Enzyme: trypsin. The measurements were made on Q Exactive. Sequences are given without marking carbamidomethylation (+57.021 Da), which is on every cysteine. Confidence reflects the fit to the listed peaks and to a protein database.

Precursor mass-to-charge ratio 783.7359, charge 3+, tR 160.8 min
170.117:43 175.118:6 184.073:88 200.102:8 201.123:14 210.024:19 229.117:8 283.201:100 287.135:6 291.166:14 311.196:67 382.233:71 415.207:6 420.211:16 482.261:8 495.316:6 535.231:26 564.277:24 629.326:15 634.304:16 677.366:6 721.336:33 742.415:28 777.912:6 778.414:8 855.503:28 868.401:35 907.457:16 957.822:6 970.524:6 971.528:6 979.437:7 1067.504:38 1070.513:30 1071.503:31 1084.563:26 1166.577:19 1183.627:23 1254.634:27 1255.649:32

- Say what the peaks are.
  y3 = 291.166 | y4 = 420.211 | y5 = 535.231 | y6 = 634.304 | y7 = 721.336 | y8 = 868.401 | y10 = 1067.504 | y11 = 1166.577 | b5 = 482.261 | b6 = 629.326 | b7 = 742.415 | b8 = 855.503 | b9 = 970.524 | b10 = 1084.563 | b11 = 1183.627 | y9-NH3 = 979.437 | b9 13C = 971.528

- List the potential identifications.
  DPVGLFLLDNVVAQFSVDESGK
Confidence: 99%

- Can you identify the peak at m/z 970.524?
  The peak at m/z 970.524 is assigned to b9, which represents the first 9 residues (DPVGLFLLD), charge 1+.

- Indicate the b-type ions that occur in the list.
  b5, b6, b7, b8, b9, b10 and b11.